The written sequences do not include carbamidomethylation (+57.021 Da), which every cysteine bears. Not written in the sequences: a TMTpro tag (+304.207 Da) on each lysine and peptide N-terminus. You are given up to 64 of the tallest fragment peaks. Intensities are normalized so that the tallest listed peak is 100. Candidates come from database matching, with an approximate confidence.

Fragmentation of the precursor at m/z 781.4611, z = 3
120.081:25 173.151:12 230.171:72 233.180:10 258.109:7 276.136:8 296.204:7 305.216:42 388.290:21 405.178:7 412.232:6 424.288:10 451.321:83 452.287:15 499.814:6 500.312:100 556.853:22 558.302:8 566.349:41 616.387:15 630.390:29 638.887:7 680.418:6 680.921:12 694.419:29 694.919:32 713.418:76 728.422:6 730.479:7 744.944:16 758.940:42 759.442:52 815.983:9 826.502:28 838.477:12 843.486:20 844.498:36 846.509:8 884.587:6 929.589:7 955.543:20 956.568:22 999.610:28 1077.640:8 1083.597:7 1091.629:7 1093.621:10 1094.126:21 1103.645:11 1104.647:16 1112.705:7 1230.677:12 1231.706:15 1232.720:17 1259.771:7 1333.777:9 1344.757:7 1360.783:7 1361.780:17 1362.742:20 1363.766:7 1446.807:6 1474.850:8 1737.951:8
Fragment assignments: 120.08: imm. F, 258.11: int(QE), 276.14: int(FQ), 305.22: intact tag, 405.18: int(FQE), 424.29: a1, 451.32: y1, 452.29: b1, 500.31: b3 2+, 556.85: b4 2+, 566.35: y2, 630.39: b5 2+, 694.42: b6 2+, 694.92: b6 2+ 13C, 713.42: y3, 758.94: b7 2+, 759.44: b7 2+ 13C, 826.50: y4, 884.59: b2, 955.54: y5, 999.61: b3, 1083.60: y6, 1112.71: b4, 1230.68: y7, 1259.77: b5
Putative peptide: FKDIFQEIFDK
Est. probability: 0.99
Other possibilities: -
Formula: C93[13C]21H175N17[15N]6O28
Calculated monoisotopic mass: 2341.3504 Da
Mass error: +4.7 ppm
Intensity explained: 58%
Backbone bonds with an ion: 10 of 10
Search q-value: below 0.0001
Taxon: Mus musculus

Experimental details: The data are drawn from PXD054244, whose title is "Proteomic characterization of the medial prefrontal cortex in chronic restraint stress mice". Sample species: Mus musculus. Recorded for this sample: material: medial prefrontal cortex. Digestion was done with trypsin. Spectra were acquired on Orbitrap Fusion Lumos.